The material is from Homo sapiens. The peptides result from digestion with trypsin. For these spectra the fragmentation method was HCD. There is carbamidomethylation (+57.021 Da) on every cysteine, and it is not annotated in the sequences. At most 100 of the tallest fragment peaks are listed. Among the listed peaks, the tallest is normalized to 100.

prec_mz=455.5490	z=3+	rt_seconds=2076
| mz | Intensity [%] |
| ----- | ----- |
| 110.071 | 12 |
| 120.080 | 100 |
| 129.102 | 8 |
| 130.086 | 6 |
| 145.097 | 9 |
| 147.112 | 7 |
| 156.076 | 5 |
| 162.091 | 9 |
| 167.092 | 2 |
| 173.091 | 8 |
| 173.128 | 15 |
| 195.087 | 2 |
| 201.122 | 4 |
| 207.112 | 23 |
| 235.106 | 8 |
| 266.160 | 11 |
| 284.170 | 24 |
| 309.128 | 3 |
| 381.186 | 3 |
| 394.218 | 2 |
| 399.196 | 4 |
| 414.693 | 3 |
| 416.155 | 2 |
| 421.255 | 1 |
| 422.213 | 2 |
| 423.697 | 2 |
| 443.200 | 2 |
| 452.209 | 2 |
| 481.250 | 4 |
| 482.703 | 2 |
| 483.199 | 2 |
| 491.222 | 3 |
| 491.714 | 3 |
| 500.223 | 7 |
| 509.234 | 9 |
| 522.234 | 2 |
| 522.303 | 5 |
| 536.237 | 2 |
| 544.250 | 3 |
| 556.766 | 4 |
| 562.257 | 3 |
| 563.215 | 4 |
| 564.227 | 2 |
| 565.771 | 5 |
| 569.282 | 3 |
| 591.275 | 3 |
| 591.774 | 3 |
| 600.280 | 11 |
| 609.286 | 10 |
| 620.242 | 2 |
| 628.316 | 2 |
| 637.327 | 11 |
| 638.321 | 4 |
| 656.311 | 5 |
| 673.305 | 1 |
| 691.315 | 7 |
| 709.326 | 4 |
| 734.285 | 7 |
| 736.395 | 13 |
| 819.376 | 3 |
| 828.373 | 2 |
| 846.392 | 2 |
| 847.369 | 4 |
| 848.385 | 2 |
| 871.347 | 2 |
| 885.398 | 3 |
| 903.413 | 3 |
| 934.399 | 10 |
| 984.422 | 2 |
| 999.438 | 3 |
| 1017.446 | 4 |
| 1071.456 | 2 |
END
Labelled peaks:
mz,ion
147.112,y_1
284.170,y_2
399.196,y_3
562.257,y_4
709.326,y_5
846.392,y_6
423.697,y_6++
903.413,y_7
452.209,y_7++
1017.446,y_8
509.234,y_8++
565.771,y_9++
609.286,y_10++
235.106,b_2
656.311,b_6
129.102,y_1-H2O
130.086,y_1-NH3
266.160,y_2-H2O
381.186,y_3-H2O
544.250,y_4-H2O
600.280,y_10-H2O++
207.112,a_2
628.316,a_6
167.092,internal-GH-CO
173.128,internal-SI-CO
195.087,internal-GH
201.122,internal-SI
309.128,internal-NGH
416.155,internal-YN[Deamidated]H
422.213,internal-INGH
110.071,Imm-H
120.080,Imm-F
Call: FSINGHFYN[Deamidated]HK (confidence 0.99)
Explained intensity: 65%
Bonds covered: 10 of 10
Measured neutral mass: 1363.625 Da
Residues whose order the peaks leave open: none